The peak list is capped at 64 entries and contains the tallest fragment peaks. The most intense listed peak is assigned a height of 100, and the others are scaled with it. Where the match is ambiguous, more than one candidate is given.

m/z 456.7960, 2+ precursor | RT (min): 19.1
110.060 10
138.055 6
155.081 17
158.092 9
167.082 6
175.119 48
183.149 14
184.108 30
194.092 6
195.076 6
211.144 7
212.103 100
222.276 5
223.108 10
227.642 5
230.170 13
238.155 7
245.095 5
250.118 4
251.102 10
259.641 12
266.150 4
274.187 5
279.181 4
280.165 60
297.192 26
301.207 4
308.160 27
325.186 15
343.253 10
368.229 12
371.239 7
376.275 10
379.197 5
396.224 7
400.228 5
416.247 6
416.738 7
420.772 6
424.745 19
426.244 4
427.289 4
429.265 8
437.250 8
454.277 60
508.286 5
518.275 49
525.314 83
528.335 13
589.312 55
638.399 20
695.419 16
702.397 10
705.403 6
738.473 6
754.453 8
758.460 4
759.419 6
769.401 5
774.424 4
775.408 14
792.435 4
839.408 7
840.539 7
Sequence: [TMT6plex]-AAGIPVR - 90%
Mods: a TMT 6/10/11-plex tag on the N-terminus
Chemical formula: C38[13C]4H74N11[15N]O10
Theoretical neutral mass: 911.5755 Da
Mass error: +2.1 ppm
Matched intensity: 10%
Order taken from the database: A2-G3
Matched peaks:
175.119 → y1+
274.187 → y2+
371.239 → y3+
301.207 → b1+
429.265 → b3+
738.473 → b6+
158.092 → y1-NH3+
230.170 → cleaved tag

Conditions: The origin of the sample is Oceanidesulfovibrio marinus. Sample conditions: run type: fraction series; strain: CS1; material: cells. Protein digestion was performed with trypsin. Acquisition details: instrument Q Exactive Plus, fragmentation HCD.